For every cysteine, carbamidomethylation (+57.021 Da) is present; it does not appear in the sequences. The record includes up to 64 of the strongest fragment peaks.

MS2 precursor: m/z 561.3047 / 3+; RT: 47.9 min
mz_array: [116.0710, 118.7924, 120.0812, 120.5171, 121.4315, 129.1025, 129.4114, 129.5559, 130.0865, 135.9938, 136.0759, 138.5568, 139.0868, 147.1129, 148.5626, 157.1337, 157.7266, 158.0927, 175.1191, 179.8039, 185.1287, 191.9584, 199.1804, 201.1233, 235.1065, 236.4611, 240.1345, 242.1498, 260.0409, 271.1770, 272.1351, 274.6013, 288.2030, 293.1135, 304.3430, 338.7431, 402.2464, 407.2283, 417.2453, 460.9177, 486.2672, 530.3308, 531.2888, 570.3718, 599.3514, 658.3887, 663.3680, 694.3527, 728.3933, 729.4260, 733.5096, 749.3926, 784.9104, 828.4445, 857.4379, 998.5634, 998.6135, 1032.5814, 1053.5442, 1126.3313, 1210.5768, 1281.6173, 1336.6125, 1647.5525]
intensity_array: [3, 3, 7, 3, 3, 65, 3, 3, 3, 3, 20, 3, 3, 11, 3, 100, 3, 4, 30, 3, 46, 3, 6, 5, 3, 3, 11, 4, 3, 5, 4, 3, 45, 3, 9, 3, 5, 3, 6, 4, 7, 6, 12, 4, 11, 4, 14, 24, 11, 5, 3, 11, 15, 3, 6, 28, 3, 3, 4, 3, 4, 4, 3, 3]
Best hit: LAGDGNRPTAAQIELR, 99%
Modified residues: none | Chemical formula: C70H120N24O24 | Share of listed intensity explained: 50% | Bond coverage: 11 of 15 | Observed mass: 1680.892 Da | Residues the ladder does not order: G5-R7, P8-A10
Labelled peaks: y1 175.1191; y2 288.2030; y3 417.2453; y4 530.3308; y5 658.3887; y6 729.4260; y9 998.5634; y12++ 663.3680; y14++ 749.3926; y15++ 784.9104; b2 185.1287; b3 242.1498; y1-NH3 158.0927; y2-NH3 271.1770; a2 157.1337

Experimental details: Digestion enzyme: trypsin. MS used: Q Exactive.